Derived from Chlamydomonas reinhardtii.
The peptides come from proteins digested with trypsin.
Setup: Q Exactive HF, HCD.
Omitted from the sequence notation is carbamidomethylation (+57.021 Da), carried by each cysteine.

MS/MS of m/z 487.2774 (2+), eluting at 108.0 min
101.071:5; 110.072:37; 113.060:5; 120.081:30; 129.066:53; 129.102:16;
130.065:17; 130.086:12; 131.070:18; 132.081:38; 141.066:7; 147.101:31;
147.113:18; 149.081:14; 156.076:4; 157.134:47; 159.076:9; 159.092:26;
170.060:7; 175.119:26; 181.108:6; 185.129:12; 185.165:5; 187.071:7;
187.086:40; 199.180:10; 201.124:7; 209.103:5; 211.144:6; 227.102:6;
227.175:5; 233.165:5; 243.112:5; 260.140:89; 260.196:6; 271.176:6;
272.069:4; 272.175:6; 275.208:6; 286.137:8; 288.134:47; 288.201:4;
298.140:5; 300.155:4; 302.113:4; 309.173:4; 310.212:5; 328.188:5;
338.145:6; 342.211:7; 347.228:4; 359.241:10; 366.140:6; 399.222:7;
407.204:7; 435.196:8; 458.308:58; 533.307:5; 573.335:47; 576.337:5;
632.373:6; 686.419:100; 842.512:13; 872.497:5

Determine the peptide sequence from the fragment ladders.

Precursor m/z 487.2774, charge 2+, neutral mass 972.540 Da.

y series, read from the C-terminus, starting from water plus a proton (19.018):
y1 175.119: +156.101 = R
y2 288.201: +113.082 = L/I
y3 359.241: +71.040 = A
y4 458.308: +99.067 = V
y5 573.335: +115.027 = D
y6 686.419: +113.084 = L/I
y7 872.497: +186.078 = W
Intact peptide (MH+) less the final y ion: 101.05 = T

So the match is TWLDVAIR, and its mass works out to 972.539 Da. The masses do not tell L from I, so that choice is not read from the ladders.

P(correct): 0.99
Labelled peaks:
159.09,W immonium
175.12,y(1)
260.14,a(2)
271.18,y(2)-NH3
286.14,internal-DVA
288.13,b(2)
288.20,y(2)
328.19,internal-LDV
342.21,y(3)-NH3
359.24,y(3)
399.22,internal-LDVA
458.31,y(4)
573.34,y(5)
686.42,y(6)
872.50,y(7)
Apparently also in the isolation window: ALPEAHPLVWSLK (3+), giving y(1) 147.11, b(2) 185.13, y(2) 260.20, y(3) 347.23, y(4) 533.31, y(5) 632.37, y(7) 842.51